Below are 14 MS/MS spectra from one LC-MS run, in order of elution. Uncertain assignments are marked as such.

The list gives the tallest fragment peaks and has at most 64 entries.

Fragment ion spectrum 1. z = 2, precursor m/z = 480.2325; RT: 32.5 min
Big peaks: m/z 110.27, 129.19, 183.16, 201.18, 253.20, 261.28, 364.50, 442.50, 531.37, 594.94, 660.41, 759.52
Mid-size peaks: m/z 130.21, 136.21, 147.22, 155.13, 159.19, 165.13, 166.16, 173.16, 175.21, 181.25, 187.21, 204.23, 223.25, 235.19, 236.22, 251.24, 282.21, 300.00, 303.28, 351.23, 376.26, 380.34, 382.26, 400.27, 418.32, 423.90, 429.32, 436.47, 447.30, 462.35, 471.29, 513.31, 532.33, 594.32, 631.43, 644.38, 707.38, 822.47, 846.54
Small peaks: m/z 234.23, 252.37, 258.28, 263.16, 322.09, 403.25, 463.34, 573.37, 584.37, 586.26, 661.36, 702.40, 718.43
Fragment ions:
147.22  y1
204.23  y2
261.28  y3
376.26  y4
447.30  y5
707.38  y7
822.47  y8
253.20  b2
400.27  b3
513.31  b4
584.37  b5
129.19  y1-18
187.21  y2-17
235.19  b2-18
382.26  b3-18
471.29  precursor-18^2
Likeliest peptide: HDFIAN[Deamidated]GGK (0.99)

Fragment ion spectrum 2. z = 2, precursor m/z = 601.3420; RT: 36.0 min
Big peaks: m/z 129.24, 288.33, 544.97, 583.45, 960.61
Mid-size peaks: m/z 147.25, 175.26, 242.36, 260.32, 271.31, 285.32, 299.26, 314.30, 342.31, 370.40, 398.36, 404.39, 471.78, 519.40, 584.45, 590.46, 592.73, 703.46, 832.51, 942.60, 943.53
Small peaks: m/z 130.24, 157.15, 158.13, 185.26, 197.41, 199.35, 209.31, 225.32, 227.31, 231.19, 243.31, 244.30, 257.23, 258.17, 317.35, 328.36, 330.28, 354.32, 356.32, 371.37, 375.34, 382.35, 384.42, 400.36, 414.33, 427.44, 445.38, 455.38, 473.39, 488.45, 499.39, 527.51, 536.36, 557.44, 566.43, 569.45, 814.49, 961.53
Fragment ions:
147.25  y1
260.32  y2
404.39  y4
519.40  y5
590.46  y6
703.46  y7
832.51  y8
960.61  y9
544.97  y10^2
242.36  b2
370.40  b3
499.39  b4
942.60  b9
129.24  y1-18
330.28  y3-17
814.49  y8-18
943.53  y9-17
225.32  b2-17
342.31  a3 or b6^2
592.73  precursor-18^2
961.53  y9 M+1
Likeliest peptide: LKQELAN[Deamidated]GSLK (0.98)

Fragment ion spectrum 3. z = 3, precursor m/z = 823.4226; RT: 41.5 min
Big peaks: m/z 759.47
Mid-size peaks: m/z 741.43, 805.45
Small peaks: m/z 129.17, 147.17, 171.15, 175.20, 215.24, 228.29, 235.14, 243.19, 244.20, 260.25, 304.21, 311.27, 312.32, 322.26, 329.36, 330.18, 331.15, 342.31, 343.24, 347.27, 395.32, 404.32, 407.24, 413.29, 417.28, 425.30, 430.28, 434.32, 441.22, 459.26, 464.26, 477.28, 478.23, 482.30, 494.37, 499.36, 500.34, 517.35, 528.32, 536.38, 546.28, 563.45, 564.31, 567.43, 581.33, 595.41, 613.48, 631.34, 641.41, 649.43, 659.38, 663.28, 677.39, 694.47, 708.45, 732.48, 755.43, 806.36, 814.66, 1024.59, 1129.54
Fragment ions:
147.17  y1
260.25  y2
500.34  y8^2
244.20  b3
546.28  b7
677.39  b8
243.19  y2-17
528.32  b7-18
Likeliest peptide: GVSSSGAMEIM[Oxidation]TTSIQVLENRLK picked at isotope +1 (0.90)

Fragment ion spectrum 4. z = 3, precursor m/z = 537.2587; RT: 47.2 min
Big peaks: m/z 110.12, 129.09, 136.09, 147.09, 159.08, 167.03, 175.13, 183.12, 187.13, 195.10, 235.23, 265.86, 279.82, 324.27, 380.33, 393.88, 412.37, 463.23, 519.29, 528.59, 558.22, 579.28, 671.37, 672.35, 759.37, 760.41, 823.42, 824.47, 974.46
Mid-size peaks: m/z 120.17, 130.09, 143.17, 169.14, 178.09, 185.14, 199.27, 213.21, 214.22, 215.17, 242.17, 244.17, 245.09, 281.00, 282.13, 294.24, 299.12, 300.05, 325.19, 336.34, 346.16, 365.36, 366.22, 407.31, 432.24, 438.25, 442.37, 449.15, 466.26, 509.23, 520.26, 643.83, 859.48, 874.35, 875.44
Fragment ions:
175.13  y1
466.26  y3
579.28  y4
823.42  y6
412.37  y6^2
195.10  b2
324.27  b3
558.22  b5
279.82  b5^2
671.37  b6
336.34  b6^2
393.88  b7^2
442.37  b8^2
449.15  y3-17
167.03  a2
110.12  immonium H
136.09  immonium Y
Likeliest peptide: GHEPHIDPM[Oxidation]LQYR picked at isotope +1 (0.99)

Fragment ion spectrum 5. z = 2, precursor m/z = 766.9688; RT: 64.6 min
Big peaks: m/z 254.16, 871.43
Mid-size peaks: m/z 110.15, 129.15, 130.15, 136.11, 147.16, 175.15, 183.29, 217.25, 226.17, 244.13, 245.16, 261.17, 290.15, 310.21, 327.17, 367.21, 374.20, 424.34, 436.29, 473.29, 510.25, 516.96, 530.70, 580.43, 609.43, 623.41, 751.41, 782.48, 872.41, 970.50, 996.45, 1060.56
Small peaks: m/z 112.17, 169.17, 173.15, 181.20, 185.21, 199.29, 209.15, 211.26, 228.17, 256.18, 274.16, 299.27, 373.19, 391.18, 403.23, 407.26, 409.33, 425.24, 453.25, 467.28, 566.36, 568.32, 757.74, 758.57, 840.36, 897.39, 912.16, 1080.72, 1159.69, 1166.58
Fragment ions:
147.16  y1
261.17  y2
374.20  y3
473.29  y4
782.48  y7
1080.72  y10
609.43  y11^2
245.16  b2
453.25  b4
510.25  b5
623.41  b6
751.41  b7
1060.56  b10
1159.69  b11
129.15  y1-18
244.13  y2-17
110.15  immonium H
Likeliest peptide: [Delta:H(2)C(2)]-AFAHGLKPIVVINK (0.80); or anything else (0.20)

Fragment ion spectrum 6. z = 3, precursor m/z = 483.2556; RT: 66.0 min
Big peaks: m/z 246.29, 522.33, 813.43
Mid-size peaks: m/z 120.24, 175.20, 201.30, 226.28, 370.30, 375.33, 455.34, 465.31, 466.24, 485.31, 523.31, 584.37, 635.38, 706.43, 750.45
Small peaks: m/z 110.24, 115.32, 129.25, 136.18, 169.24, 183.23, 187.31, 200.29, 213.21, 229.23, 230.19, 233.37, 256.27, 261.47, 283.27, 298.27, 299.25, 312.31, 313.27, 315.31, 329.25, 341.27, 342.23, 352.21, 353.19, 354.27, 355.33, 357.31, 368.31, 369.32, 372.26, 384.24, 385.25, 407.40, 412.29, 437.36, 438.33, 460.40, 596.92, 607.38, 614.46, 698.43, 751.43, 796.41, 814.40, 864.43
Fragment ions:
175.20  y1
246.29  y2
375.33  y3
522.33  y4
635.38  y5
750.45  y6
864.43  y7
200.29  b2
315.31  b3
372.26  b4
485.31  b5
584.37  b6
698.43  b7
813.43  b8
407.40  b8^2
229.23  y2-17
357.31  y3-18
183.23  b2-17
298.27  b3-17
354.27  b4-18
796.41  b8-17
120.24  immonium F
523.31  y4 M+1
751.43  y6 M+1
814.40  b8 M+1
Likeliest peptide: KAN[Deamidated]GLVNDIFEAR (0.95)

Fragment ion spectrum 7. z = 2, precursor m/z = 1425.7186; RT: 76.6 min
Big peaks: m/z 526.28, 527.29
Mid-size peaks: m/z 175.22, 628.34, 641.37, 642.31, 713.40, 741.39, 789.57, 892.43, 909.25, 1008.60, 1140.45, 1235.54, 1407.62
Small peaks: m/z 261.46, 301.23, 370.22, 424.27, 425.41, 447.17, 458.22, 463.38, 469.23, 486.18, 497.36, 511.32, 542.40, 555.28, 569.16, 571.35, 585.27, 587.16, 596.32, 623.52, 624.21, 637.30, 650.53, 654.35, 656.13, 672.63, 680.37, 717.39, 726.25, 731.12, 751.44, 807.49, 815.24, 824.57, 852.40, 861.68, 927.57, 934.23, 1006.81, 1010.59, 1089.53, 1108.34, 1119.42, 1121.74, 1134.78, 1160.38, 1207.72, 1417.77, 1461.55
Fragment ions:
486.18  y4
852.40  y7
1008.60  y9
731.12  y13^2
1140.45  y20^2
571.35  b5
628.34  b6
741.39  b7
927.57  b8
469.23  y4-17
892.43  y8-17
424.27  b4-18
425.41  b4-17
713.40  a7
909.25  y8 or b8-18
Likeliest peptide: LKAEEGIWM[Oxidation]TDVPEPEVGHNDLLIK picked at isotope +1 (0.75); or LKAEEGIWM[Oxidation]TDVPEPEVGHN[Deamidated]DLLIK (0.05); or anything else (0.20)

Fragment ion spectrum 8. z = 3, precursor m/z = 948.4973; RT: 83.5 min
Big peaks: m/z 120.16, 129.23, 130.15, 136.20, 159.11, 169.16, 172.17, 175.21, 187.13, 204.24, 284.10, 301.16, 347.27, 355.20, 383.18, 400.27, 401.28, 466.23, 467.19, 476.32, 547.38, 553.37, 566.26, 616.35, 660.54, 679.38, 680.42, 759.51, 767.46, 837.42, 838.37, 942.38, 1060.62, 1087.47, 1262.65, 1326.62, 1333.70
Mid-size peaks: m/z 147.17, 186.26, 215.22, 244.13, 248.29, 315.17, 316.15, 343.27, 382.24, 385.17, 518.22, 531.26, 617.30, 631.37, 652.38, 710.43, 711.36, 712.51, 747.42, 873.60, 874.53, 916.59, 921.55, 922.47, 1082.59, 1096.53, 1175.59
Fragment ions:
175.21  y1
466.23  y4
553.37  y5
652.38  y6
837.42  y8
712.51  y13^2
759.51  y22^3
187.13  b2
215.22  b4^2
566.26  b5
679.38  b6
1060.62  b10
169.16  b2-18
873.60  b17-18^2
159.11  a2
Likeliest peptide: VSELHIPVNAGSVDMLTQLGQVSPGHR picked at isotope +2 (0.85); or anything else (0.15)

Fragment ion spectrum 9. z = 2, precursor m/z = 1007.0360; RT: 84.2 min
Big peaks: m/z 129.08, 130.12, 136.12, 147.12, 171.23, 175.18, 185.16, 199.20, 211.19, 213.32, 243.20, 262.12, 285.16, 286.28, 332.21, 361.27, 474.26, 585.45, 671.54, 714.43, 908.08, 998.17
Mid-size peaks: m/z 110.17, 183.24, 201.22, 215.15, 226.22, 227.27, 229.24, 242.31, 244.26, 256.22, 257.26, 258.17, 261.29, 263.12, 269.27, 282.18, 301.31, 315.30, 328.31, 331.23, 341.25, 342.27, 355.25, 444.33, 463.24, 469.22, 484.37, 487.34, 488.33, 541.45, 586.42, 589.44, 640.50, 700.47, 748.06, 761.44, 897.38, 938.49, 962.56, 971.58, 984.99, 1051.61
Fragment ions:
147.12  y1
262.12  y2
361.27  y3
474.26  y4
589.44  y5
962.56  y8
908.08  y16^2
199.20  b2
286.28  b3
938.49  b9
1051.61  b10
129.08  y1-18
171.23  a2
315.30  a4
998.17  precursor-18^2
Likeliest peptide: VVSGGTENH[Carbamidomethyl]LFLLDLVDK (0.65); or VVSGGTE[Carbamidomethyl]NHLFLLDLVDK (0.05); or anything else (0.30)

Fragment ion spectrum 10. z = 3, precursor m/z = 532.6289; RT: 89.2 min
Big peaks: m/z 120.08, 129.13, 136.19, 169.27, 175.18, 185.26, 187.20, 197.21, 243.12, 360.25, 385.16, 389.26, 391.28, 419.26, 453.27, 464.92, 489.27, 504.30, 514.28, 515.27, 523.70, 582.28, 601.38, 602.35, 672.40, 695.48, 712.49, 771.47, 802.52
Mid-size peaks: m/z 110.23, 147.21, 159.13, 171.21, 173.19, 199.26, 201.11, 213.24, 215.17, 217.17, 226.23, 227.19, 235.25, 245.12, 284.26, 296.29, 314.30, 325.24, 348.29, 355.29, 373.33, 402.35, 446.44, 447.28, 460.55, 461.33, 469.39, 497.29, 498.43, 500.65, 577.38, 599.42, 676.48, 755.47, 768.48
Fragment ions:
175.18  y1
360.25  y3
489.27  y4
602.35  y5
802.52  y7
197.21  b2
325.24  b3
453.27  b4
582.28  b5
695.48  b6
169.27  a2
Likeliest peptide: [Delta:H(2)C(2)]-LGQQELVSILEGQR (0.90)

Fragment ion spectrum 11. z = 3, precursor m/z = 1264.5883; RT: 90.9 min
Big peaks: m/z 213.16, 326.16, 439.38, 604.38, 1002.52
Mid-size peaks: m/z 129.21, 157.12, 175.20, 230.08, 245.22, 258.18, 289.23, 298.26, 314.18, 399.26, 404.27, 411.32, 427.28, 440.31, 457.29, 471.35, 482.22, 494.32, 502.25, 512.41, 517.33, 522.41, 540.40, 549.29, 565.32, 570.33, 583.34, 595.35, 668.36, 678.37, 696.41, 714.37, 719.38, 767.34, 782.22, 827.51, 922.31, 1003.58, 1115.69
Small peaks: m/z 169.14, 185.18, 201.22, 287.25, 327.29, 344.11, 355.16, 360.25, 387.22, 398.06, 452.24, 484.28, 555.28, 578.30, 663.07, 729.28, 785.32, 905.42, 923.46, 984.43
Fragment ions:
289.23  y3
404.27  y4
517.33  y5
604.38  y6
719.38  y7
360.25  y7^2
905.42  y8
1002.52  y9
157.12  b2
258.18  b3
355.16  b4
583.34  b6
696.41  b7
827.51  b8
387.22  y4-17
452.24  b5-18
565.32  b6-18
678.37  b7-18
129.21  a2 or y1-18
1115.69  y10 or b21-18^2
Likeliest peptide: GVTPDIIMPTGN[Deamidated]EETETGEKFEDNALPWDSIDAAK (0.45); or GVTPDIIMPTGNEETETGEKFEDN[Deamidated]ALPWDSIDAAK (0.25); or GVTPDIIMPTGNEETETGEKFEDNALPWDSIDAAK picked at isotope +1 (0.15)

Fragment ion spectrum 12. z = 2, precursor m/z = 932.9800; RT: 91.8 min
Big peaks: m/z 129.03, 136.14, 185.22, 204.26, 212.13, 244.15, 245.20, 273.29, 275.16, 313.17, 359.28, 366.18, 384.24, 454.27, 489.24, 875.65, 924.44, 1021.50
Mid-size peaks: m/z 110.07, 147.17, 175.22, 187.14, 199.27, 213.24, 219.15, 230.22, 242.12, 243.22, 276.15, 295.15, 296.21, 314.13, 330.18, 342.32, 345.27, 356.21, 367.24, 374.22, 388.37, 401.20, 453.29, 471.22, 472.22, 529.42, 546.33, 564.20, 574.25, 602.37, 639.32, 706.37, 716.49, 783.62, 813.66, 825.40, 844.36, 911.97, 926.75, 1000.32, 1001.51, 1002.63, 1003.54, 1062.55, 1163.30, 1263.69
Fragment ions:
147.17  y1
244.15  y2
345.27  y3
639.32  y5
825.40  y7
924.44  y8
1021.50  y9
1263.69  y11
273.29  b2
374.22  b3
489.24  b4
602.37  b5
716.49  b6
844.36  b7
129.03  y1-18
1003.54  y9-18
356.21  b3-18
471.22  b4-18
245.20  a2
574.25  a5
136.14  immonium Y
Likeliest peptide: [Delta:H(2)C(2)]-FVTDLNQPVSVYMTPK (0.85); or anything else (0.15)

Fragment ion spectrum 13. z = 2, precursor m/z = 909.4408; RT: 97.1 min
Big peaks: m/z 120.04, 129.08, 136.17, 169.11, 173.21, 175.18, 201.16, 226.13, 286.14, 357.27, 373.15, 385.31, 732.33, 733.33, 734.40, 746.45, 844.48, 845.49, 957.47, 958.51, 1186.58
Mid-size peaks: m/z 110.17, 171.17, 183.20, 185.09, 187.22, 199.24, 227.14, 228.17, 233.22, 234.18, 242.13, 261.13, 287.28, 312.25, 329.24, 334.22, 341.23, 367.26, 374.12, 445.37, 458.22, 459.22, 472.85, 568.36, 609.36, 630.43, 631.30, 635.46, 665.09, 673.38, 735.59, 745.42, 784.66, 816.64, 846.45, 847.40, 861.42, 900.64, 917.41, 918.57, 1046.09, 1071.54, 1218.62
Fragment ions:
175.18  y1
630.43  y5
745.42  y6
1071.54  y9
242.13  b2
329.24  b3
746.45  b7
312.25  b3-17
Likeliest peptide: QISKSAMPQTDDPWGR picked at isotope +1 (0.75); or anything else (0.25)

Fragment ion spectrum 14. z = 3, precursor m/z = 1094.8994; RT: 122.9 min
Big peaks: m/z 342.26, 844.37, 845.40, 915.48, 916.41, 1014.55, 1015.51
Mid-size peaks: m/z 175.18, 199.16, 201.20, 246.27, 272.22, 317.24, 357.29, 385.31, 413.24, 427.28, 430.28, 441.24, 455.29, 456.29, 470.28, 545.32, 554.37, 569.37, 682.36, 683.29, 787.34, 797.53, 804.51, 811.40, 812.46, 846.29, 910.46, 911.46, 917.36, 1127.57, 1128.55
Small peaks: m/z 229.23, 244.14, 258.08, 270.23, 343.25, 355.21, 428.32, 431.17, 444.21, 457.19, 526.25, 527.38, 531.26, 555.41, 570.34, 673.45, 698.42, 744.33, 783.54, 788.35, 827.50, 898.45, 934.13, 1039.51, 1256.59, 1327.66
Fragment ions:
175.18  y1
246.27  y2
317.24  y3
430.28  y4
545.32  y5
673.45  y6
787.34  y7
844.37  y8
915.48  y9
1014.55  y10
1127.57  y11
1256.59  y12
1327.66  y13
342.26  b3
455.29  b4
554.37  b5
682.36  b6
811.40  b7
910.46  b8
413.24  y4-17
827.50  y8-17
934.13  b18-18^2
199.16  a2
898.45  y9-17 or b17-18^2
555.41  b5 M+1
788.35  y7 M+1
845.40  y8 M+1
916.41  y9 M+1
1015.51  y10 M+1
Likeliest peptide: LLDIVQEVQNGSESISTAAAQ[Deamidated]IVAGNQDLAAR (0.55); or LLDIVQEVQNGSESISTAAAQIVAGN[Deamidated]QDLAAR (0.15); or LLDIVQEVQN[Deamidated]GSESISTAAAQIVAGNQDLAAR (0.10); or LLDIVQ[Deamidated]EVQNGSESISTAAAQIVAGNQDLAAR (0.05)

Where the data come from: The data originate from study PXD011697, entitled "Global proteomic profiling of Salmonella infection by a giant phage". The sample derives from Salmonella phage SPN3US. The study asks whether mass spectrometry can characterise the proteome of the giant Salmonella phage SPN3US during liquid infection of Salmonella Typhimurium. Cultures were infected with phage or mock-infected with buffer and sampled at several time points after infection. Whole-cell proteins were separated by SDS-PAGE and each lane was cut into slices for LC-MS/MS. Recorded for this sample: material: cells; medium: M9CA medium with glucose. Proteolysis: trypsin. MS/MS acquired on Orbitrap Fusion Lumos. Fragments were measured at unit resolution, so match them within 0.5 m/z.